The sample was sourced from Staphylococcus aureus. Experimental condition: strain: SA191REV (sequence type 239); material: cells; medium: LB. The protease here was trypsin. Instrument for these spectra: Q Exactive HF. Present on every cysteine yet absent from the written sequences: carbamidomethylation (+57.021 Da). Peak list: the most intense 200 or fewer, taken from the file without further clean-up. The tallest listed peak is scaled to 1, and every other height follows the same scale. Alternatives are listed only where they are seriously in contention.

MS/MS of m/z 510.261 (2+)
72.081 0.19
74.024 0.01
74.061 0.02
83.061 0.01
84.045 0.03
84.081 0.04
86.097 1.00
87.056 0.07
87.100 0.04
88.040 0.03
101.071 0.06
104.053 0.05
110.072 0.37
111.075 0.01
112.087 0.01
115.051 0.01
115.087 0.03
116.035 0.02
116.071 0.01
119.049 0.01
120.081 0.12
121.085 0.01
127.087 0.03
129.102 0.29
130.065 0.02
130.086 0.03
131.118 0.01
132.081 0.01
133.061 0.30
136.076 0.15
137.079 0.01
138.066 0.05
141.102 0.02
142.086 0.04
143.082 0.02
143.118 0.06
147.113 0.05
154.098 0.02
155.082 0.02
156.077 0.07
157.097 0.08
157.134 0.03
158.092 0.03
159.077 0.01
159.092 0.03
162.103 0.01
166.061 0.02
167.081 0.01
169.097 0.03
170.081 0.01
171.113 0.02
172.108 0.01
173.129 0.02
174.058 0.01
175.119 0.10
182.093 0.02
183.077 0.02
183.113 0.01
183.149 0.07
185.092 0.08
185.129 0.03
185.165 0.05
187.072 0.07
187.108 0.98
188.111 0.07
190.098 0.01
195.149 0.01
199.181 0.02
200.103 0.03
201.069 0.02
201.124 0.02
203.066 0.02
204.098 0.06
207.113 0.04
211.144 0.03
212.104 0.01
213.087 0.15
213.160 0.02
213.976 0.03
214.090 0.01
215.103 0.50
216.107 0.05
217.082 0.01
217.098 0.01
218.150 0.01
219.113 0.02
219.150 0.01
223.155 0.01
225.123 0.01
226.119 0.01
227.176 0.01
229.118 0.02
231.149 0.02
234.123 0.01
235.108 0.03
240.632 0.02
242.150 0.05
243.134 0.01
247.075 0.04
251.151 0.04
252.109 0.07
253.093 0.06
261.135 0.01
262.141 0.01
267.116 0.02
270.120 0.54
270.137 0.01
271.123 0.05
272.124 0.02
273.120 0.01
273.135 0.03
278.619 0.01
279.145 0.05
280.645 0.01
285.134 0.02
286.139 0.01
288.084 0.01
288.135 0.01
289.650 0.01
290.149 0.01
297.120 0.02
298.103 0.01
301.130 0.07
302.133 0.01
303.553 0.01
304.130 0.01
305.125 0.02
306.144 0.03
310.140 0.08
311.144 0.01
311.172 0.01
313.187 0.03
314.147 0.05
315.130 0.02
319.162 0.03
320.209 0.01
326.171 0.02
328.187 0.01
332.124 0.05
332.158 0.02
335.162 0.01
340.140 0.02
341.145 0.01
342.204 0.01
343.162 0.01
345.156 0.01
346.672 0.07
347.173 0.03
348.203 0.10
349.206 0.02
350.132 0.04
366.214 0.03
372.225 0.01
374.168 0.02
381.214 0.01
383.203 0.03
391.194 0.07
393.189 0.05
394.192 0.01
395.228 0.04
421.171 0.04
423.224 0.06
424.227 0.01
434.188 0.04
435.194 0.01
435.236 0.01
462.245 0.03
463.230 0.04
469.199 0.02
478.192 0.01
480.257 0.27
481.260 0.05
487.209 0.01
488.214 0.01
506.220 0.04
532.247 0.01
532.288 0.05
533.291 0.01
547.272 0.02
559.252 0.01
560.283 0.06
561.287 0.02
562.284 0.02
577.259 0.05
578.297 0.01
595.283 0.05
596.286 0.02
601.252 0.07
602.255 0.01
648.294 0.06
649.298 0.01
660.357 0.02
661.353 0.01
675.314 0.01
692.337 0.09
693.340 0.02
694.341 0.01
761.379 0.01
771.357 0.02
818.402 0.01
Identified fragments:
m/z 72.081: immonium V
m/z 86.097: immonium L/I
m/z 87.056: immonium N
m/z 87.100: immonium L/I isotope
m/z 88.040: a1
m/z 110.072: immonium H
m/z 111.075: immonium H isotope
m/z 115.051: y1-H2O
m/z 116.035: y1-NH3
m/z 133.061: y1
m/z 183.149: int. LP-CO
m/z 185.092: int. PD-CO
m/z 185.165: int. VL-CO
m/z 187.108: a2
m/z 188.111: a2 isotope
m/z 211.144: int. LP
m/z 213.087: int. PD
m/z 213.160: int. VL
m/z 214.090: int. PD isotope
m/z 215.103: b2
m/z 216.107: b2 isotope
m/z 223.155: int. IH-CO
m/z 240.632: y4^2+
m/z 251.151: int. IH
m/z 252.109: y2-H2O
m/z 253.093: y2-NH3
m/z 270.120: y2
m/z 271.123: y2 isotope
m/z 272.124: y2 2nd isotope
m/z 310.140: int. PDP
m/z 311.144: int. PDP isotope
m/z 326.171: int. LPD
m/z 328.187: b3
m/z 346.672: y6^2+
m/z 347.173: y6^2+ isotope
m/z 348.203: int. PIH
m/z 349.206: int. PIH isotope
m/z 383.203: y3
m/z 423.224: int. LPDP
m/z 424.227: int. LPDP isotope
m/z 462.245: y4-H2O
m/z 463.230: y4-NH3
m/z 480.257: y4
m/z 481.260: y4 isotope
m/z 560.283: int. PDPIH
m/z 561.287: int. PDPIH isotope
m/z 595.283: y5
m/z 596.286: y5 isotope
m/z 675.314: y6-NH3
m/z 692.337: y6
m/z 693.340: y6 isotope
m/z 694.341: y6 2nd isotope
Proposed peptide: DVLPDPIHN, 99%
Mods: none | Chemical formula: C45H70N12O15 | Calculated monoisotopic mass: 1018.5084 Da | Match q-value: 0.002 | Taxon: Staphylococcus aureus | Order not shown by the fragments: D1-V2